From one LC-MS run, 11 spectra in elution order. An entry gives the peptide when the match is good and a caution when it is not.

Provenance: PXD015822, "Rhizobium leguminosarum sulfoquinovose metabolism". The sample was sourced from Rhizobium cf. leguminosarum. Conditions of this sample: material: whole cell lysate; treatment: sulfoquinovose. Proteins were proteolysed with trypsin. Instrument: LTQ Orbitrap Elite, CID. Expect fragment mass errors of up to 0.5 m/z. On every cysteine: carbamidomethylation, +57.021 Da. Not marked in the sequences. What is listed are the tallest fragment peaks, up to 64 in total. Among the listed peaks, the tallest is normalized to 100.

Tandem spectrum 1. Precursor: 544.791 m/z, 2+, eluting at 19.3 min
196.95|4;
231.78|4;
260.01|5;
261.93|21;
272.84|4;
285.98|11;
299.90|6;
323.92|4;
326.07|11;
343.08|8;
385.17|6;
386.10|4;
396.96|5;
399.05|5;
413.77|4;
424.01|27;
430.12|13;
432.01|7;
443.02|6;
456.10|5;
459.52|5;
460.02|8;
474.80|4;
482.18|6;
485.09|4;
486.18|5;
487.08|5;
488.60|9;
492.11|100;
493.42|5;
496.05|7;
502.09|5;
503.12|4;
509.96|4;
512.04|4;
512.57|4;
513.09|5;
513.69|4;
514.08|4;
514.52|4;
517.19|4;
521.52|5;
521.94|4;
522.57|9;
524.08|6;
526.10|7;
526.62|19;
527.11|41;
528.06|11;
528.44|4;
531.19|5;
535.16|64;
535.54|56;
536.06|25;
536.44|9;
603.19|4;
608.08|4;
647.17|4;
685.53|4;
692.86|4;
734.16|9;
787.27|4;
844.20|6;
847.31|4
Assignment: no confident match

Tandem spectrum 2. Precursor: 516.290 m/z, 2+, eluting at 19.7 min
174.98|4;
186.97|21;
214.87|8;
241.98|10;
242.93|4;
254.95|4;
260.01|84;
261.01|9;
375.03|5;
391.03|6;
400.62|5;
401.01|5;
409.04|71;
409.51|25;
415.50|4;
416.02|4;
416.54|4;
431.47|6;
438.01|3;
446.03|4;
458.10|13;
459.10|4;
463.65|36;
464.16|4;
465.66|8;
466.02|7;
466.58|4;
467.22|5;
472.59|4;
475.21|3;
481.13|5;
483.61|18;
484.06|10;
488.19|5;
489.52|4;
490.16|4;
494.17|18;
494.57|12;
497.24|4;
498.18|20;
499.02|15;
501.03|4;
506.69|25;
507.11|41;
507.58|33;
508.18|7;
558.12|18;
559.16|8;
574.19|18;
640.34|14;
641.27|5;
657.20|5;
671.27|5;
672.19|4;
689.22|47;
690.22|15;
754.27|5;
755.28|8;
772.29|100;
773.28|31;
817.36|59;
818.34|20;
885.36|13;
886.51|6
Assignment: TLKDQADLK, 0.99
Explained intensity: 60%
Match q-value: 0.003
Assignments:
174.98|4 <n/a>;
186.97|21 <a2>;
214.87|8 <n/a>;
241.98|10 <y2-H2O>;
242.93|4 <n/a>;
254.95|4 <n/a>;
260.01|84 <y2>;
261.01|9 <n/a>;
375.03|5 <y3>;
391.03|6 <n/a>;
400.62|5 <n/a>;
401.01|5 <n/a>;
409.04|71 <y7++>;
409.51|25 <n/a>;
415.50|4 <n/a>;
416.02|4 <n/a>;
416.54|4 <n/a>;
431.47|6 <n/a>;
438.01|3 <n/a>;
446.03|4 <n/a>;
458.10|13 <b4>;
459.10|4 <b4 13C>;
463.65|36 <n/a>;
464.16|4 <n/a>;
465.66|8 <y8++>;
466.02|7 <n/a>;
466.58|4 <n/a>;
467.22|5 <n/a>;
472.59|4 <n/a>;
475.21|3 <n/a>;
481.13|5 <n/a>;
483.61|18 <n/a>;
484.06|10 <n/a>;
488.19|5 <n/a>;
489.52|4 <n/a>;
490.16|4 <n/a>;
494.17|18 <n/a>;
494.57|12 <n/a>;
497.24|4 <n/a>;
498.18|20 <n/a>;
499.02|15 <n/a>;
501.03|4 <n/a>;
506.69|25 <n/a>;
507.11|41 <precursor-H2O++>;
507.58|33 <n/a>;
508.18|7 <n/a>;
558.12|18 <n/a>;
559.16|8 <n/a>;
574.19|18 <y5>;
640.34|14 <n/a>;
641.27|5 <n/a>;
657.20|5 <b6>;
671.27|5 <y6-H2O>;
672.19|4 <n/a>;
689.22|47 <y6>;
690.22|15 <y6 13C>;
754.27|5 <b7-H2O>;
755.28|8 <b7-NH3>;
772.29|100 <b7>;
773.28|31 <b7 13C>;
817.36|59 <y7>;
818.34|20 <y7 13C>;
885.36|13 <b8>;
886.51|6 <b8 13C>

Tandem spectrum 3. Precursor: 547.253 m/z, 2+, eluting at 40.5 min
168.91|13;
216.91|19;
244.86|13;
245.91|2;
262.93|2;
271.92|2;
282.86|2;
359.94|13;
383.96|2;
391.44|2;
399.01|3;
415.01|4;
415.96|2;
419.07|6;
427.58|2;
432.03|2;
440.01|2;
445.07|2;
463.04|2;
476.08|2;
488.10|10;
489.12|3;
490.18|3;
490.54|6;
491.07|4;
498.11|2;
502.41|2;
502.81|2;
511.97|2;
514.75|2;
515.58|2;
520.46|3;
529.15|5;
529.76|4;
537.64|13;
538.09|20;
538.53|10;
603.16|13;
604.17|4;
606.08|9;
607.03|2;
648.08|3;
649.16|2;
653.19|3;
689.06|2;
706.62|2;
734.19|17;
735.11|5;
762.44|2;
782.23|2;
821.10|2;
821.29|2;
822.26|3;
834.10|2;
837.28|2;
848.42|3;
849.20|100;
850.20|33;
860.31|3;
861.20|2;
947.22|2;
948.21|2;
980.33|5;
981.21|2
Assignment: LMDMDGGNLK, 0.90
Explained intensity: 67%
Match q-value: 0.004
Assignments:
168.91|13 <n/a>;
216.91|19 <a2>;
244.86|13 <b2 or y5++>;
245.91|2 <n/a>;
262.93|2 <n/a>;
271.92|2 <n/a>;
282.86|2 <n/a>;
359.94|13 <b3>;
383.96|2 <n/a>;
391.44|2 <n/a>;
399.01|3 <n/a>;
415.01|4 <n/a>;
415.96|2 <n/a>;
419.07|6 <n/a>;
427.58|2 <n/a>;
432.03|2 <n/a>;
440.01|2 <n/a>;
445.07|2 <n/a>;
463.04|2 <a4>;
476.08|2 <n/a>;
488.10|10 <y5>;
489.12|3 <y5 13C>;
490.18|3 <n/a>;
490.54|6 <y9++>;
491.07|4 <b4>;
498.11|2 <n/a>;
502.41|2 <n/a>;
502.81|2 <n/a>;
511.97|2 <n/a>;
514.75|2 <n/a>;
515.58|2 <n/a>;
520.46|3 <n/a>;
529.15|5 <n/a>;
529.76|4 <n/a>;
537.64|13 <n/a>;
538.09|20 <precursor-H2O++>;
538.53|10 <n/a>;
603.16|13 <y6>;
604.17|4 <y6 13C>;
606.08|9 <b5>;
607.03|2 <b5 13C>;
648.08|3 <n/a>;
649.16|2 <n/a>;
653.19|3 <n/a>;
689.06|2 <n/a>;
706.62|2 <n/a>;
734.19|17 <y7>;
735.11|5 <y7 13C>;
762.44|2 <n/a>;
782.23|2 <n/a>;
821.10|2 <n/a>;
821.29|2 <n/a>;
822.26|3 <n/a>;
834.10|2 <n/a>;
837.28|2 <n/a>;
848.42|3 <n/a>;
849.20|100 <y8>;
850.20|33 <y8 13C>;
860.31|3 <n/a>;
861.20|2 <n/a>;
947.22|2 <b9>;
948.21|2 <n/a>;
980.33|5 <y9>;
981.21|2 <y9 13C>

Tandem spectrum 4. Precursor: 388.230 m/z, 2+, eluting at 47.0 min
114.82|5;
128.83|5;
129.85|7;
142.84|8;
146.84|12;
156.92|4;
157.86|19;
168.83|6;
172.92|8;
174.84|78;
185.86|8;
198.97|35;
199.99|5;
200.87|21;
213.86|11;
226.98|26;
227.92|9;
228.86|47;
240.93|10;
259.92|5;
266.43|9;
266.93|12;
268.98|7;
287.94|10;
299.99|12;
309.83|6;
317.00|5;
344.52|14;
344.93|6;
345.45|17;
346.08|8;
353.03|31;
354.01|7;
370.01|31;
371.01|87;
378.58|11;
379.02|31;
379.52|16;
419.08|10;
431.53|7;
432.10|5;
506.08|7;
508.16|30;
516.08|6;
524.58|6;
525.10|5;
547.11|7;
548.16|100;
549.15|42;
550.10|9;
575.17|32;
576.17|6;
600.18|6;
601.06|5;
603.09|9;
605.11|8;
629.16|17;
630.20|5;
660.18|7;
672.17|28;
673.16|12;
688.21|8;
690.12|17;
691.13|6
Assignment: no reliable match

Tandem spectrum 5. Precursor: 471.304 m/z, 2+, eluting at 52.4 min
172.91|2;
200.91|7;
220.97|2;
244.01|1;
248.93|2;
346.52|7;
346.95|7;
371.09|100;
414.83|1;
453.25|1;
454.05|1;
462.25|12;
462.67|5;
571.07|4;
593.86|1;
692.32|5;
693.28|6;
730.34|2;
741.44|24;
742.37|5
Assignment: no confident match

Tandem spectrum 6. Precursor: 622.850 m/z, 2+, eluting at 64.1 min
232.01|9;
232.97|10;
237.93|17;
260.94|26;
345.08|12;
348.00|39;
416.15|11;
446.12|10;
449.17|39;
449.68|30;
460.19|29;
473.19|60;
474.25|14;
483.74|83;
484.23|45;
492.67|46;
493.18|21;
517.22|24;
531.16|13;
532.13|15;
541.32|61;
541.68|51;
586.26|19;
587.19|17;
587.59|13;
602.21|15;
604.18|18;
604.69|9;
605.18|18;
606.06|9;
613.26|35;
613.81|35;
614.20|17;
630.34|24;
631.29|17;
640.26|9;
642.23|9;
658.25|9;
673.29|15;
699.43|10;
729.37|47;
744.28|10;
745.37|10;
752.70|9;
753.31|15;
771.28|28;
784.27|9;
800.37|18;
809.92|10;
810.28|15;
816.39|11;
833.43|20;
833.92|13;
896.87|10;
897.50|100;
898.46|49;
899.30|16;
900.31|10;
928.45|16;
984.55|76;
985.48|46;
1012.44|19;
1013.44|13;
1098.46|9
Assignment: YPSPAVLAEAVK, 0.95
Explained intensity: 44%
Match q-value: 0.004
Assignments:
232.01|9 <n/a>;
232.97|10 <a2>;
237.93|17 <n/a>;
260.94|26 <b2>;
345.08|12 <n/a>;
348.00|39 <b3>;
416.15|11 <n/a>;
446.12|10 <y4>;
449.17|39 <y9++>;
449.68|30 <n/a>;
460.19|29 <n/a>;
473.19|60 <n/a>;
474.25|14 <n/a>;
483.74|83 <n/a>;
484.23|45 <n/a>;
492.67|46 <y10++>;
493.18|21 <n/a>;
517.22|24 <y5>;
531.16|13 <n/a>;
532.13|15 <n/a>;
541.32|61 <y11++>;
541.68|51 <n/a>;
586.26|19 <n/a>;
587.19|17 <n/a>;
587.59|13 <n/a>;
602.21|15 <n/a>;
604.18|18 <n/a>;
604.69|9 <n/a>;
605.18|18 <n/a>;
606.06|9 <n/a>;
613.26|35 <n/a>;
613.81|35 <precursor-H2O++>;
614.20|17 <n/a>;
630.34|24 <y6>;
631.29|17 <n/a>;
640.26|9 <n/a>;
642.23|9 <n/a>;
658.25|9 <n/a>;
673.29|15 <n/a>;
699.43|10 <n/a>;
729.37|47 <y7>;
744.28|10 <n/a>;
745.37|10 <n/a>;
752.70|9 <n/a>;
753.31|15 <n/a>;
771.28|28 <n/a>;
784.27|9 <n/a>;
800.37|18 <y8>;
809.92|10 <n/a>;
810.28|15 <n/a>;
816.39|11 <n/a>;
833.43|20 <n/a>;
833.92|13 <n/a>;
896.87|10 <n/a>;
897.50|100 <y9>;
898.46|49 <y9 13C>;
899.30|16 <n/a>;
900.31|10 <n/a>;
928.45|16 <b9>;
984.55|76 <y10>;
985.48|46 <y10 13C>;
1012.44|19 <n/a>;
1013.44|13 <n/a>;
1098.46|9 <b11>

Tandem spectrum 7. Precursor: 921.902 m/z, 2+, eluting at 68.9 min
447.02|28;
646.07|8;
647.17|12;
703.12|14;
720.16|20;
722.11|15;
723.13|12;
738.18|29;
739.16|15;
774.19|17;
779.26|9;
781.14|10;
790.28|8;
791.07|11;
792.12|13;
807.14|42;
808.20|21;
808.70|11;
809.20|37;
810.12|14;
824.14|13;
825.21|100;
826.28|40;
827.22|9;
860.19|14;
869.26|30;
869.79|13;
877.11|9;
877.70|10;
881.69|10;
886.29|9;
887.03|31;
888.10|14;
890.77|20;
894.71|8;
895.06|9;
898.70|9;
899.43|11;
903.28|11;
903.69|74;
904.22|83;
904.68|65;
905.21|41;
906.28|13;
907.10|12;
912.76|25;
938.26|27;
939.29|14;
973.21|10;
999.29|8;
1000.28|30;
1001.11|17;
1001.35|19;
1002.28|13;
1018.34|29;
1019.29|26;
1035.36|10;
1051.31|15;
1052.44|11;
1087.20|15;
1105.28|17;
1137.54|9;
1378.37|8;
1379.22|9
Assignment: none found

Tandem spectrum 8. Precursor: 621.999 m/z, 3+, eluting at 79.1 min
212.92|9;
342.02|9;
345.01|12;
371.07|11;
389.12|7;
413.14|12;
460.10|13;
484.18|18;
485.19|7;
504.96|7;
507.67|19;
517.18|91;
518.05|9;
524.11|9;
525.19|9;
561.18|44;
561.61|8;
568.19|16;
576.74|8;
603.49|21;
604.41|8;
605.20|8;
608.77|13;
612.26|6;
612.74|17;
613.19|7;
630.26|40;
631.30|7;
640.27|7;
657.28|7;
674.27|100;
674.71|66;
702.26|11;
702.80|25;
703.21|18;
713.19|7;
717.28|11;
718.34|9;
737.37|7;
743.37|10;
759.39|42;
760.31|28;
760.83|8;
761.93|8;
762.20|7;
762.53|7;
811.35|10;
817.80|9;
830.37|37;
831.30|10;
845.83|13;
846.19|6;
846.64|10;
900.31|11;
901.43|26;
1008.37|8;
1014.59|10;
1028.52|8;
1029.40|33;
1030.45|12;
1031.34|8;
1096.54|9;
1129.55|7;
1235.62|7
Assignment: not identified

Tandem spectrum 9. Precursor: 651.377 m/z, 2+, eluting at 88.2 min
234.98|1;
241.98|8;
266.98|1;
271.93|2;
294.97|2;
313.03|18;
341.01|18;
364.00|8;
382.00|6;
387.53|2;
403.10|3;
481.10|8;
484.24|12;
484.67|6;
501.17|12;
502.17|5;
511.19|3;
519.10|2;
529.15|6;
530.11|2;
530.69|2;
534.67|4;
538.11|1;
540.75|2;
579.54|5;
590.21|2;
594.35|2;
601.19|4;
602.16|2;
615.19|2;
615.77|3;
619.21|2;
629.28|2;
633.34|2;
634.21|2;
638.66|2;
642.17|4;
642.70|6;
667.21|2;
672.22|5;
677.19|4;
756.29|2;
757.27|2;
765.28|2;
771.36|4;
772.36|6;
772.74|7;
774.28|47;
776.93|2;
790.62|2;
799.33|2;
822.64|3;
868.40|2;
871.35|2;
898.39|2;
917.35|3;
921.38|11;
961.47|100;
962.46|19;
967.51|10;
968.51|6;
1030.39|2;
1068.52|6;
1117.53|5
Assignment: ALGVPVYDLLGGK, 0.35; YGLPVVAVVMPR selected as M+1, 0.20
Another sequence also explains some of the peaks.
Assignments, taking the likeliest candidate:
234.98|1 <n/a>;
241.98|8 <b3>;
266.98|1 <n/a>;
271.93|2 <n/a>;
294.97|2 <n/a>;
313.03|18 <a4>;
341.01|18 <b4>;
364.00|8 <n/a>;
382.00|6 <n/a>;
387.53|2 <n/a>;
403.10|3 <n/a>;
481.10|8 <y9++>;
484.24|12 <n/a>;
484.67|6 <n/a>;
501.17|12 <n/a>;
502.17|5 <n/a>;
511.19|3 <n/a>;
519.10|2 <n/a>;
529.15|6 <n/a>;
530.11|2 <n/a>;
530.69|2 <y10++>;
534.67|4 <n/a>;
538.11|1 <n/a>;
540.75|2 <n/a>;
579.54|5 <n/a>;
590.21|2 <n/a>;
594.35|2 <n/a>;
601.19|4 <n/a>;
602.16|2 <n/a>;
615.19|2 <n/a>;
615.77|3 <y12++>;
619.21|2 <n/a>;
629.28|2 <n/a>;
633.34|2 <n/a>;
634.21|2 <n/a>;
638.66|2 <n/a>;
642.17|4 <n/a>;
642.70|6 <n/a>;
667.21|2 <n/a>;
672.22|5 <n/a>;
677.19|4 <n/a>;
756.29|2 <n/a>;
757.27|2 <n/a>;
765.28|2 <n/a>;
771.36|4 <n/a>;
772.36|6 <n/a>;
772.74|7 <n/a>;
774.28|47 <n/a>;
776.93|2 <n/a>;
790.62|2 <n/a>;
799.33|2 <n/a>;
822.64|3 <n/a>;
868.40|2 <n/a>;
871.35|2 <n/a>;
898.39|2 <n/a>;
917.35|3 <n/a>;
921.38|11 <n/a>;
961.47|100 <y9>;
962.46|19 <y9 13C>;
967.51|10 <n/a>;
968.51|6 <n/a>;
1030.39|2 <n/a>;
1068.52|6 <n/a>;
1117.53|5 <y11>

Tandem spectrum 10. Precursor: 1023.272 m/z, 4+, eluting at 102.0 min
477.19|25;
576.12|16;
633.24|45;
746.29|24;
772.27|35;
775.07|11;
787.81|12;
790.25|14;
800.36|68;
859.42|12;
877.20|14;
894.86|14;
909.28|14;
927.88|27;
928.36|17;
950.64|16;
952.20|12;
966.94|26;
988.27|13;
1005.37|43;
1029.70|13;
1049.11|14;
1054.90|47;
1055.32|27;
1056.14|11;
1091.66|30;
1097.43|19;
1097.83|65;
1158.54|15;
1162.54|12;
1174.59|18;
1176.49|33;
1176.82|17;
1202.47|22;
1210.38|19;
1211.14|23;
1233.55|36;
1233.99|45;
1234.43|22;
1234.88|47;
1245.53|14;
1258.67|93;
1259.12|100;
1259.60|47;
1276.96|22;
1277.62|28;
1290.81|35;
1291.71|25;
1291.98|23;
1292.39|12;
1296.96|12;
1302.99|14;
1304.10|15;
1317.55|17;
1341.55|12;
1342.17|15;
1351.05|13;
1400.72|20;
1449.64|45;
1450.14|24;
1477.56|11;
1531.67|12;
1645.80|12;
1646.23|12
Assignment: AEDEGVALAEILAGQHGHVNYEVIPSVVYTQPEIASVGK, 0.90
Explained intensity: 30%
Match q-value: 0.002
Assignments:
477.19|25 <n/a>;
576.12|16 <n/a>;
633.24|45 <n/a>;
746.29|24 <n/a>;
772.27|35 <n/a>;
775.07|11 <n/a>;
787.81|12 <y15++>;
790.25|14 <n/a>;
800.36|68 <y8>;
859.42|12 <n/a>;
877.20|14 <n/a>;
894.86|14 <n/a>;
909.28|14 <n/a>;
927.88|27 <n/a>;
928.36|17 <y9>;
950.64|16 <n/a>;
952.20|12 <n/a>;
966.94|26 <b28+++>;
988.27|13 <n/a>;
1005.37|43 <n/a>;
1029.70|13 <y10>;
1049.11|14 <n/a>;
1054.90|47 <b30+++>;
1055.32|27 <n/a>;
1056.14|11 <n/a>;
1091.66|30 <n/a>;
1097.43|19 <n/a>;
1097.83|65 <b31+++>;
1158.54|15 <n/a>;
1162.54|12 <n/a>;
1174.59|18 <y11-H2O>;
1176.49|33 <n/a>;
1176.82|17 <n/a>;
1202.47|22 <b23++>;
1210.38|19 <n/a>;
1211.14|23 <n/a>;
1233.55|36 <n/a>;
1233.99|45 <n/a>;
1234.43|22 <n/a>;
1234.88|47 <n/a>;
1245.53|14 <n/a>;
1258.67|93 <b24++>;
1259.12|100 <n/a>;
1259.60|47 <n/a>;
1276.96|22 <n/a>;
1277.62|28 <n/a>;
1290.81|35 <n/a>;
1291.71|25 <n/a>;
1291.98|23 <n/a>;
1292.39|12 <n/a>;
1296.96|12 <n/a>;
1302.99|14 <n/a>;
1304.10|15 <n/a>;
1317.55|17 <n/a>;
1341.55|12 <b26-H2O++>;
1342.17|15 <n/a>;
1351.05|13 <b26++>;
1400.72|20 <n/a>;
1449.64|45 <b28++>;
1450.14|24 <n/a>;
1477.56|11 <y14>;
1531.67|12 <b29++>;
1645.80|12 <b31++>;
1646.23|12 <n/a>

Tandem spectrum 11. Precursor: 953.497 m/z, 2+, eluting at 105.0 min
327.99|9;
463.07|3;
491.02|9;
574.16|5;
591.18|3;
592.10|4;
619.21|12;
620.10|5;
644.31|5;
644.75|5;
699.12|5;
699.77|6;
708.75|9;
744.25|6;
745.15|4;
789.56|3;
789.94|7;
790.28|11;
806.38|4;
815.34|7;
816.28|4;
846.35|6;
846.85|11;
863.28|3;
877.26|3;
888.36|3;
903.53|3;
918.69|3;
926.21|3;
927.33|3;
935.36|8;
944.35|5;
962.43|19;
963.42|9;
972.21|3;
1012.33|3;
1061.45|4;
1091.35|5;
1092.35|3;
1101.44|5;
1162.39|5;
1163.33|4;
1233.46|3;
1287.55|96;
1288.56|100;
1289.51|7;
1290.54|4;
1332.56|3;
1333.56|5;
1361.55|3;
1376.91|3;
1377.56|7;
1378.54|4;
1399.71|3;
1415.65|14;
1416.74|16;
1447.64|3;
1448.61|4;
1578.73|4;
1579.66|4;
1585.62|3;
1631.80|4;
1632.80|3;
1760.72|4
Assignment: DVLYQPEVFAGLDALQK, 0.95
Explained intensity: 55%
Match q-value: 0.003
Assignments:
327.99|9 <b3>;
463.07|3 <a4>;
491.02|9 <b4>;
574.16|5 <y5>;
591.18|3 <a5>;
592.10|4 <n/a>;
619.21|12 <b5>;
620.10|5 <b5 13C>;
644.31|5 <y12++>;
644.75|5 <n/a>;
699.12|5 <b6-NH3>;
699.77|6 <n/a>;
708.75|9 <y13++>;
744.25|6 <y7>;
745.15|4 <y7 13C>;
789.56|3 <n/a>;
789.94|7 <n/a>;
790.28|11 <y14++>;
806.38|4 <n/a>;
815.34|7 <y8>;
816.28|4 <y8 13C>;
846.35|6 <n/a>;
846.85|11 <y15++>;
863.28|3 <n/a>;
877.26|3 <n/a>;
888.36|3 <n/a>;
903.53|3 <n/a>;
918.69|3 <n/a>;
926.21|3 <n/a>;
927.33|3 <b8-NH3>;
935.36|8 <n/a>;
944.35|5 <n/a>;
962.43|19 <y9>;
963.42|9 <y9 13C>;
972.21|3 <n/a>;
1012.33|3 <n/a>;
1061.45|4 <y10>;
1091.35|5 <b9>;
1092.35|3 <b9 13C>;
1101.44|5 <n/a>;
1162.39|5 <b10>;
1163.33|4 <b10 13C>;
1233.46|3 <n/a>;
1287.55|96 <y12>;
1288.56|100 <n/a>;
1289.51|7 <n/a>;
1290.54|4 <n/a>;
1332.56|3 <b12>;
1333.56|5 <n/a>;
1361.55|3 <n/a>;
1376.91|3 <n/a>;
1377.56|7 <n/a>;
1378.54|4 <n/a>;
1399.71|3 <n/a>;
1415.65|14 <y13>;
1416.74|16 <n/a>;
1447.64|3 <b13>;
1448.61|4 <n/a>;
1578.73|4 <y14>;
1579.66|4 <y14 13C>;
1585.62|3 <n/a>;
1631.80|4 <b15>;
1632.80|3 <b15 13C>;
1760.72|4 <n/a>